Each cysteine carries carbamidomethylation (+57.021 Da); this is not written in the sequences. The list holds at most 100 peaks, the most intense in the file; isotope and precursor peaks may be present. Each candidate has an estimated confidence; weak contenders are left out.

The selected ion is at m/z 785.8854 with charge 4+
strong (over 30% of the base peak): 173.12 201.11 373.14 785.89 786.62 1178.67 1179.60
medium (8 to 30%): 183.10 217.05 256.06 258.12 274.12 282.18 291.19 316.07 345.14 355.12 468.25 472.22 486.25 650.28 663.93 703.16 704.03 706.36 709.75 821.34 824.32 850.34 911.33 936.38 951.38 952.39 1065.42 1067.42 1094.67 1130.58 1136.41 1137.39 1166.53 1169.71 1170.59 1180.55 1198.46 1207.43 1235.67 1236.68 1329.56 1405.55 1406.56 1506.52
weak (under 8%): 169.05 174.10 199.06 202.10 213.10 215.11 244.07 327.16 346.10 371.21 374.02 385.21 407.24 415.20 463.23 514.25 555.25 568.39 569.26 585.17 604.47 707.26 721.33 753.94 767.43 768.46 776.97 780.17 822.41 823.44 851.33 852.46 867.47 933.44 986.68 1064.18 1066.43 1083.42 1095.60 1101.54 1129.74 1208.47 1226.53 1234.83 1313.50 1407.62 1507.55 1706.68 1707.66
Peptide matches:
1. VTVDTGVIPASEEK[Label:13C(6)15N(2)]AETPTAAEDDNEGDK[Label:13C(6)15N(2)]K[Label:13C(6)15N(2)] (near certain)
Modified residues: a heavy SILAC label on K14, a heavy SILAC label on K29 and a heavy SILAC label on K30
Chemical formula: C111[13C]18H210N28[15N]6O55
Calculated mass: 3139.5107 Da
Error: +0.6 ppm
Share of listed intensity explained: 37%
Source protein: Eukaryotic translation initiation factor 5B (EIF5B, O60841)
Annotated peaks: 173.12: a2, 183.10: b2-H2O, 201.11: b2, 274.12: y2-NH3, 282.18: b3-H2O, 291.19: y2, 415.20: b4, 463.23: y4, 555.25: b6-H2O, 604.47: y11 2+, 706.36: y6, 707.26: y6 iso1, 767.43: b8-H2O, 821.34: y7, 936.38: y8, 986.68: y18 2+, 1065.42: y9, 1066.43: y9 iso1, 1136.41: y10, 1137.39: y10 iso1, 1169.71: b12 or y22-H2O 2+, 1178.67: y22 2+, 1207.43: y11, 1208.47: y11 iso1, 1405.55: y13, 1406.56: y13 iso1, 1506.52: y14, 1507.55: y14 iso1, 1706.68: y16, 1707.66: y16 iso1

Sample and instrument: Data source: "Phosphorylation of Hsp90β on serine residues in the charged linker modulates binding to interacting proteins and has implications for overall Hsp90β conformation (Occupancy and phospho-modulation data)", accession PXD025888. Derived from Homo sapiens. Acquisition was done on Orbitrap Fusion. Fragment tolerance: 0.5 m/z.